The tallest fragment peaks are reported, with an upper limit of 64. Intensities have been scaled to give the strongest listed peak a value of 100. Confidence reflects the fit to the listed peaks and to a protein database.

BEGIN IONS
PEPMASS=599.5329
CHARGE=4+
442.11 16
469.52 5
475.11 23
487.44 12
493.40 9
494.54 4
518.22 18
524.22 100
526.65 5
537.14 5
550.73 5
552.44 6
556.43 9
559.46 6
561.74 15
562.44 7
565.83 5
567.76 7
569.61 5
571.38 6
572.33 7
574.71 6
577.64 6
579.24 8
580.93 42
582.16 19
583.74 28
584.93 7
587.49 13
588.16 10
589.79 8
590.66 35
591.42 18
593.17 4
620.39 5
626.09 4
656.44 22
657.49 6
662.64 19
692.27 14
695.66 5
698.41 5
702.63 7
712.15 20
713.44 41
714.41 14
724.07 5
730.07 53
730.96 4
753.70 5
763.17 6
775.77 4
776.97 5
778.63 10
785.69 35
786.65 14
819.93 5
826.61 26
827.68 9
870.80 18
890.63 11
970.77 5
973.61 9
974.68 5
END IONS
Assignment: AHLIANHDGHQEVM[Oxidation]LGYSDSGK
ID confidence: secure, 99%
Monoisotopic mass: 2394.1023 Da
Mass error: +0.1 ppm
Cleavages seen: 10 of 21
Measured neutral mass: 2394.102 Da
Fragment ions: 487.44 -> y9(2+), 493.40 -> y5, 524.22 -> b14(3+), 580.93 -> b16(3+), 620.39 -> b6, 656.44 -> y6, 657.49 -> y6 iso1, 662.64 -> b12(2+), 692.27 -> y19(3+), 712.15 -> b13(2+), 713.44 -> y7, 714.41 -> y7 iso1, 730.07 -> y20(3+), 785.69 -> b14(2+), 819.93 -> y15(2+), 826.61 -> y8, 827.68 -> y8 iso1, 870.80 -> b16(2+), 973.61 -> y9, 974.68 -> y9 iso1

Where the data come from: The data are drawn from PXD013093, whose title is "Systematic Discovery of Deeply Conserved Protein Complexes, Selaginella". The sample was prepared from Selaginella moellendorffii. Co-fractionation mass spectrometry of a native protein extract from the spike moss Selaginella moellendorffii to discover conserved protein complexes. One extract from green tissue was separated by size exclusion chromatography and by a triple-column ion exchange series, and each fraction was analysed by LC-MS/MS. Sample conditions: run type: fraction series; material: green tissue; extract: native protein extract, size exclusion chromatography; fraction: SEC fraction 05. Protease: trypsin. The mass spectrometer used for acquisition was Orbitrap Fusion Lumos. Fragment masses are of low resolution, good to about 0.5 m/z.